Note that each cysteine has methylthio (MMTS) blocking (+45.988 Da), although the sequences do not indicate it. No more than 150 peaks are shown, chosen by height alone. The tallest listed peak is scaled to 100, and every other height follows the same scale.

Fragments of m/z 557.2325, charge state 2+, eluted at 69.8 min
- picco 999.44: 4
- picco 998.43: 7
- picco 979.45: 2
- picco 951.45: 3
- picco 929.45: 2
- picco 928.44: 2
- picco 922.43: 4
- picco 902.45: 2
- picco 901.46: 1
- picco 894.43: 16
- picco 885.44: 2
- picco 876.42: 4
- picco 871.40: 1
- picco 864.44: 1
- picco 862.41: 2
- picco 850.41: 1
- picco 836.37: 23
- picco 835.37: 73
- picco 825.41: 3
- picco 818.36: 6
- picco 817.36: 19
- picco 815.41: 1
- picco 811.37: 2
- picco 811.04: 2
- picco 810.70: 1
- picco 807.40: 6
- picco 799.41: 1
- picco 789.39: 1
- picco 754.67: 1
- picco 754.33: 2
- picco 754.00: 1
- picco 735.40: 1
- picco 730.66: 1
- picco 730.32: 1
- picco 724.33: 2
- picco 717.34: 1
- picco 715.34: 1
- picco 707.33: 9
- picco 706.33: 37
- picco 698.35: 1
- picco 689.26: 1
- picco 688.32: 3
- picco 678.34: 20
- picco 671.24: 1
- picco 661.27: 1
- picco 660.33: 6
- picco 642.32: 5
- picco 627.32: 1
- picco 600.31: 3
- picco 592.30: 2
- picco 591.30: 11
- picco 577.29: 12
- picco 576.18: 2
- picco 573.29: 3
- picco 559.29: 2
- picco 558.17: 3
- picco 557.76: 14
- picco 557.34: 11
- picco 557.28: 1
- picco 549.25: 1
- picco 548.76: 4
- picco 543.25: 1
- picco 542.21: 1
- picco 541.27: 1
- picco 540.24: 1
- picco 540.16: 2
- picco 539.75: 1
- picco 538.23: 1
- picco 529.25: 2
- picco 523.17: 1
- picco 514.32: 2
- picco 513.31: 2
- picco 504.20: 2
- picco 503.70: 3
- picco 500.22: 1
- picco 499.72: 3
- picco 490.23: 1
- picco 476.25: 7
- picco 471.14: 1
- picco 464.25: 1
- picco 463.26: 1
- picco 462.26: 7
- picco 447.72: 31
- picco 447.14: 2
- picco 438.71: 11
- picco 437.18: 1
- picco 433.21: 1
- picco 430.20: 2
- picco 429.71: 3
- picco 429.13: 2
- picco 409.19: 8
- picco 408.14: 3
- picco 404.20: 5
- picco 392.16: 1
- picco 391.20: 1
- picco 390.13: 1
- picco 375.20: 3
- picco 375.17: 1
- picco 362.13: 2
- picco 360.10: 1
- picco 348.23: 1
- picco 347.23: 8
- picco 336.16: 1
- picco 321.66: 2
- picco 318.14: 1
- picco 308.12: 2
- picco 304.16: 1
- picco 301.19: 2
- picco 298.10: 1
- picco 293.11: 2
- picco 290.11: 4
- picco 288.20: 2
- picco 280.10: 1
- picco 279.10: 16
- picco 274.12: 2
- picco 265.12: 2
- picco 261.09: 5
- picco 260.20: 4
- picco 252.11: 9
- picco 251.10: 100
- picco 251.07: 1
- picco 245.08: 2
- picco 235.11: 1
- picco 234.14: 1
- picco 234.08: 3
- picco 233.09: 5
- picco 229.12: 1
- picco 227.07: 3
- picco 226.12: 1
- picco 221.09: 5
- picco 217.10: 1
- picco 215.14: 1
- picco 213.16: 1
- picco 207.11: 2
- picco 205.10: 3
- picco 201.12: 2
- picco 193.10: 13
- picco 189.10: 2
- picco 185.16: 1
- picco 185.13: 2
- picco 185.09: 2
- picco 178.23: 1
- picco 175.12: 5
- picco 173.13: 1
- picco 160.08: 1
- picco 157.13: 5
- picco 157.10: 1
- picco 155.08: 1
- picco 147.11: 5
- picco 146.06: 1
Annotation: y1 = 147.11 | y2 = 260.20 | y3 = 347.23 | y4 = 462.26 | y5 = 591.30 | y6 = 706.33 | y7 = 835.37 | y8 = 998.43 | y8++ = 499.72 | b2 = 279.10 | b3 = 408.14 | b4 = 523.17 | y5-H2O = 573.29 | y7-H2O = 817.36 | b2-H2O = 261.09 | b3-H2O = 390.13 | a2 = 251.10 | internal SL-CO = 173.13 | internal SL = 201.12 | internal ED-H2O = 227.07 | internal ED = 245.08 | internal YE-CO = 265.12 | internal YE = 293.11 | internal DED = 360.10 | internal DEDS = 447.14 | a2 M+1 = 252.11 | b2 M+1 = 280.10 | y3 M+1 = 348.23 | y4 M+1 = 463.26 | y8++ M+1 = 500.22 | y5 M+1 = 592.30 | y6 M+1 = 707.33 | y7-H2O M+1 = 818.36 | y7 M+1 = 836.37 | y8 M+1 = 999.44
What it could be: {"N[Deamidated]YEDEDSLK": "high, 99%"}
PTMs: deamidation on N1 | Formula: C46H68N10O22 | Calculated mass: 1112.4510 Da | Intensity explained: 52% | Backbone bonds with an ion: 8 of 8 | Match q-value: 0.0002 | Protein match: DNA topoisomerase 2-alpha (Top2a, Q01320) | Location: 520-528 | Protein's organism: Mus musculus | Observed mass: 1112.450 Da | Residues the ladder does not order: none

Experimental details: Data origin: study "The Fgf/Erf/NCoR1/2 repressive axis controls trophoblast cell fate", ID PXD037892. Sampled organism(s): Mus musculus. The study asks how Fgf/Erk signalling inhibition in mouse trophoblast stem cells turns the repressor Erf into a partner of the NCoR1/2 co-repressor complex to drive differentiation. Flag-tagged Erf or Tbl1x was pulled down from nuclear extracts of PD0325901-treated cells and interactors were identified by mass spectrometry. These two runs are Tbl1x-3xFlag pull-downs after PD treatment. Sample conditions: strain: TSGFP trophoblast stem cell line; material: trophoblast stem cells; genotype: Tbl1x-3xFlag overexpression; treatment: PD0325901; dose: 3 µM; extract: anti-FLAG co-immunoprecipitation of nuclear extract, on-bead digest; method: Orbitrap Fusion Lumos. Enzymatic digestion was performed using trypsin. The method of fragmentation was HCD.